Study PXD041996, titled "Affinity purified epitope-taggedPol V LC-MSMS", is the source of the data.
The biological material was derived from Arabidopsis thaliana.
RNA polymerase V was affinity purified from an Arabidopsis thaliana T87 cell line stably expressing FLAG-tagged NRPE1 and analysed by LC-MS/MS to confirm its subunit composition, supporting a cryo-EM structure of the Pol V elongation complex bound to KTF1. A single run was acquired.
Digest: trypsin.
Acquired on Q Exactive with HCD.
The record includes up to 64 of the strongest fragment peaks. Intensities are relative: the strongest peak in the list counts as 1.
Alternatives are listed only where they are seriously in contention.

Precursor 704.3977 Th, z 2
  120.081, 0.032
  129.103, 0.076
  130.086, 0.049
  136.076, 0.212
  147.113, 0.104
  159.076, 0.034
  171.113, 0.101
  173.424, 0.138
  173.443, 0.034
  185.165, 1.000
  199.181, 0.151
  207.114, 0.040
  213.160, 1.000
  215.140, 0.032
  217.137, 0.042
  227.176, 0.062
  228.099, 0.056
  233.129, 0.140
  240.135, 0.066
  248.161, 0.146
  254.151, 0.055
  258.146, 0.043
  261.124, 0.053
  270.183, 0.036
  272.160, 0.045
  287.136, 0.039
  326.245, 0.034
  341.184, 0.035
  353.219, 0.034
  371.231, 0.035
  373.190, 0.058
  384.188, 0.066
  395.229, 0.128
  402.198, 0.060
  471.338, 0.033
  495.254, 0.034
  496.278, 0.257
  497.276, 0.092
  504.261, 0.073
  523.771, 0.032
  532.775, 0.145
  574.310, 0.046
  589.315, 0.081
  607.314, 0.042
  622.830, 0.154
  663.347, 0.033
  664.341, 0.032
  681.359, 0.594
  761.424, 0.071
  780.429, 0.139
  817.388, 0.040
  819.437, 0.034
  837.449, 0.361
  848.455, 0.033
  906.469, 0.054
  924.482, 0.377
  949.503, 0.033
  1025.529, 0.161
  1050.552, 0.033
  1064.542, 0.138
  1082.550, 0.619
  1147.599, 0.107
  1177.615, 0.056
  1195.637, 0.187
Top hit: VLIGTSGVGQTFTK, 99%
Mods: none
Formula: C63H106N16O20
Cleavages seen: 11 of 13
From protein: NADP-dependent malic enzyme 2 (NADP-ME2, Q9LYG3)
Location: 411-424
Measured neutral mass: 1406.781 Da
Termini: one end was not made by the enzyme
Stretches of unproven order: V1-L2, G9-Q10
Annotation: 120.081 = imm. F; 129.103 = y1-H2O; 130.086 = y1-NH3; 147.113 = y1; 159.076 = internal GT; 171.113 = internal IG; 185.165 = a2; 199.181 = internal LI-CO; 213.160 = b2; 227.176 = internal LI; 248.161 = y2; 254.151 = internal IGT-H2O; 272.160 = internal IGT; 287.136 = internal GQT; 326.245 = b3; 395.229 = y3; 496.278 = y4; 504.261 = y10-H2O 2+; 532.775 = y11-H2O 2+; 589.315 = y12-H2O 2+; 607.314 = y5-NH3; 663.347 = y6-H2O; 681.359 = y6; 780.429 = y7; 819.437 = y8-H2O; 837.449 = y8; 906.469 = y9-H2O; 924.482 = y9; 1025.529 = y10; 1064.542 = y11-H2O; 1082.550 = y11; 1177.615 = y12-H2O; 1195.637 = y12